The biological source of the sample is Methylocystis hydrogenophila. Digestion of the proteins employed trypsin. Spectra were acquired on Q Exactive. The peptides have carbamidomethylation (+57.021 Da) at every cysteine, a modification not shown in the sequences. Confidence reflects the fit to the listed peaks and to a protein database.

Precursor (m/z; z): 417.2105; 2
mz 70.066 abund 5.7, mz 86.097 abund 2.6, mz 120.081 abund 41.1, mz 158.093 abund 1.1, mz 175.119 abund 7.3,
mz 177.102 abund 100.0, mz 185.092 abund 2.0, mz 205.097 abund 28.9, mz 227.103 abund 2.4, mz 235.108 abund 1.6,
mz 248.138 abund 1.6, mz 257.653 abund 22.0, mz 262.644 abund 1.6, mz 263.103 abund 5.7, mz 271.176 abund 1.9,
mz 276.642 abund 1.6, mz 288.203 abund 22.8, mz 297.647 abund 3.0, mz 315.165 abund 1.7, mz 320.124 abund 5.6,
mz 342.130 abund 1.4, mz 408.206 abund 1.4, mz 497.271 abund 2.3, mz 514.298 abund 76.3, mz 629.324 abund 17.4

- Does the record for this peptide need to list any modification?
  No.

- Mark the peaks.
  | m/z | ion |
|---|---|
| 175.119 | y1 +R |
| 288.203 | y2 +I |
| 514.298 | y4 +PE |
| 257.653 | y4 2+ |
| 629.324 | y5 +D |
| 315.165 | y5 2+ |
| 205.097 | b2 +GF |
| 320.124 | b3 +D |
| 158.093 | y1-NH3 |
| 271.176 | y2-NH3 |
| 497.271 | y4-NH3 |
| 177.102 | a2 |
| 408.206 | precursor-H2O 2+ |
| 227.103 | int. PE |
| 235.108 | int. FD-CO |
| 263.103 | int. FD |
| 342.130 | int. DPE |
| 70.066 | imm(P) |
| 86.097 | imm(L/I) |
| 120.081 | imm(F) |

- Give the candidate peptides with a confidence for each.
  GFDPEIR
Match probability: 0.95

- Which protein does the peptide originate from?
  Alpha-amylase (F7D13_10475, A0ABX6EIE3, Methylocystis rosea), residues 352 to 358; it is shared, with other genes numbering 1.

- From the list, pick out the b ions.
  b2 and b3.

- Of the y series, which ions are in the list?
  y1, y2, y4 and y5.